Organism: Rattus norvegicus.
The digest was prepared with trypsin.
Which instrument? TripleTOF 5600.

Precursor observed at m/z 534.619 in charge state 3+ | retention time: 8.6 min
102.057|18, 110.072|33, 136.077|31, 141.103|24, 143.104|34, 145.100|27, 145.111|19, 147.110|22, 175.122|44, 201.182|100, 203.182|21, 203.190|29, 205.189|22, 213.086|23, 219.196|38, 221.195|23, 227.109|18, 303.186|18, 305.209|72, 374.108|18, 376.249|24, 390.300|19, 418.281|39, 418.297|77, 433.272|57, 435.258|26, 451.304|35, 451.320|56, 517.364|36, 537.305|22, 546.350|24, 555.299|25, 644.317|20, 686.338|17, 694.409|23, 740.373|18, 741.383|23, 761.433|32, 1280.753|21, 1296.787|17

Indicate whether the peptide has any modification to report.
Yep: an iTRAQ 8-plex tag on the N-terminus, oxidation on M5 and an iTRAQ 8-plex tag on K8.

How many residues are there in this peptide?
Peptide length = 8 residues.

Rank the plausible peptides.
{"(itraq8)-LVEDM(ox)ENK(itraq8)": "98%"}

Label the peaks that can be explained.
m/z 451.32: y1
m/z 694.41: y3
m/z 418.30: b1
m/z 517.36: b2
m/z 761.43: b4
m/z 390.30: a1

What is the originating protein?
F-actin-capping protein subunit beta (Capzb, Q5XI32), residues 216 to 223.